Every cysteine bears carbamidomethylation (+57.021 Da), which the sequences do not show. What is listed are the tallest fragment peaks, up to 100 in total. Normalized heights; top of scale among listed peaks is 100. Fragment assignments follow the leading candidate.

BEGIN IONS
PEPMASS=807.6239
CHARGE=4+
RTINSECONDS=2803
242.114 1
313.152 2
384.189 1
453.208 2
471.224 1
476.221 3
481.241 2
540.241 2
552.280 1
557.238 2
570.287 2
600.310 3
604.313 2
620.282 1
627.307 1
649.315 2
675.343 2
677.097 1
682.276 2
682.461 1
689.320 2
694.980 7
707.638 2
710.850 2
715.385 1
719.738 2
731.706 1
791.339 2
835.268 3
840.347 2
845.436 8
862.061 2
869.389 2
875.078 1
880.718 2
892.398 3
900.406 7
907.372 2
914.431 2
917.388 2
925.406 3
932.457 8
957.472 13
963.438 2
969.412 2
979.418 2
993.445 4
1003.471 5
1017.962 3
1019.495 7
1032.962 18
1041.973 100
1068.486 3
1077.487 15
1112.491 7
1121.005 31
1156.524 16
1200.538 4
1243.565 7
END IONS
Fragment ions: 242.114 is b3-H2O, 313.152 is b4-H2O, 384.189 is b5-H2O, 471.224 is b6-H2O, 570.287 is b7-H2O, 627.307 is b8-H2O, 649.315 is y6, 694.980 is y21+++, 845.436 is y8, 880.718 is y28+++, 900.406 is y18++, 932.457 is y9, 993.445 is y20++, 1019.495 is y10, 1032.962 is y21-H2O++, 1041.973 is y21++, 1068.486 is y22-H2O++, 1077.487 is y22++, 1112.491 is y23-NH3++, 1121.005 is y23++, 1156.524 is y24++, 1243.565 is y26++
Proposed peptide: SATAASVGPSSASAPADSSSHSASHSSPVSQEASK, highly likely, 90%
PTMs: none; Molecular formula: C129H207N41O56; Calculated monoisotopic mass: 3226.4610 Da; Error: +1.7 ppm; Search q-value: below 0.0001

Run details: Species in the dataset: Homo sapiens and Toxoplasma gondii RH. The sample: strain: RH AP2XII-1 mAID / AP2XI-2 mAID; material: infected human foreskin fibroblast cells; genotype: AP2XII-1 and AP2XI-2 conditional double knockdown (auxin-inducible degron); treatment: indole-3-acetic acid (AP2 depletion); time: 48 h; medium: DMEM with 10% fetal bovine serum. Digestion protease: trypsin. The data come from Q Exactive HF.